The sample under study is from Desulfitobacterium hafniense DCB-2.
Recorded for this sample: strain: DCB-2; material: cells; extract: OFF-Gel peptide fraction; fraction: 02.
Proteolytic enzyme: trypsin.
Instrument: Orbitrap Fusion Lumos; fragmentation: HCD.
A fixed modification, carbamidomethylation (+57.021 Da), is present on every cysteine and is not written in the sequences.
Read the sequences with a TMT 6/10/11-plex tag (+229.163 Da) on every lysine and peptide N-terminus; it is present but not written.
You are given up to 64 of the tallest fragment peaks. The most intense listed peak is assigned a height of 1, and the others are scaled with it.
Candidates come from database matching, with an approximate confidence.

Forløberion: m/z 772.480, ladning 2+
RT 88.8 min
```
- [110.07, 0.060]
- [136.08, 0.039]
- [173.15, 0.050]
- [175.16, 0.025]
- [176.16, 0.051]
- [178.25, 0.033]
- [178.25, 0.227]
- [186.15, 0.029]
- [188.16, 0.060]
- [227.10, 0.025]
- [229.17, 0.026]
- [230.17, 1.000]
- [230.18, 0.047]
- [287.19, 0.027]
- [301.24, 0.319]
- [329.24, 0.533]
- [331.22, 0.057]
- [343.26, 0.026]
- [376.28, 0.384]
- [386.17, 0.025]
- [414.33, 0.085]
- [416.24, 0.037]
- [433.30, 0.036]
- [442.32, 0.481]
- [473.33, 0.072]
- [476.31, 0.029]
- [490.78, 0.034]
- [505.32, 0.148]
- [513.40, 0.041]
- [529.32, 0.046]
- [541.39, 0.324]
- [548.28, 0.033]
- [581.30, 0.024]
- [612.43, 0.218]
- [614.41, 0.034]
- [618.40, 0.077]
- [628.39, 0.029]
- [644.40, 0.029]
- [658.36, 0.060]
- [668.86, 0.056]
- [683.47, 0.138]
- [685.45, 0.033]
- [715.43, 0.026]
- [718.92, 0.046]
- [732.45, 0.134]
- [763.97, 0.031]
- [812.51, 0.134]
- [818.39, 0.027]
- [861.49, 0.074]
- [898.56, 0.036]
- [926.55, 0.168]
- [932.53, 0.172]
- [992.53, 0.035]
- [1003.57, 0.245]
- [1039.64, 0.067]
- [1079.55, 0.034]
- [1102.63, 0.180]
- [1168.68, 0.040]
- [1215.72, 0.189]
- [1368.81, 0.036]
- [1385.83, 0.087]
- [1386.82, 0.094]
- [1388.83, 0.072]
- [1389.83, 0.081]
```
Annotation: y1+ +K at 376.28 | y2+ +E at 505.32 | y3+ +I at 618.40 | y4+ +N at 732.45 | y5+ +E at 861.49 | y6+ +A at 932.53 | y7+ +A at 1003.57 | y8+ +V at 1102.63 | y9+ +L at 1215.72 | b1+ +V at 329.24 | b2+ +L at 442.32 | b3+ +V at 541.39 | b4+ +A at 612.43 | b5+ +A at 683.47 | b6+ +E at 812.51 | b7+ +N at 926.55 | b8+ +I at 1039.64 | b9+ +E at 1168.68 | a1+ at 301.24 | a2+ at 414.33 | a3+ at 513.40 | a7+ at 898.56 | p-NH3++ at 763.97 | int(AAEN) at 386.17 | tag ion at 230.17
Leading candidate: VLVAAENIEK (prob. 0.99)
Modified residues: only the fixed ones
Formula: C64[13C]8H124N14[15N]2O20
Matched intensity: 74%
Bond coverage: 9 of 9
Measured neutral mass: 1542.945 Da
Order taken from the database: none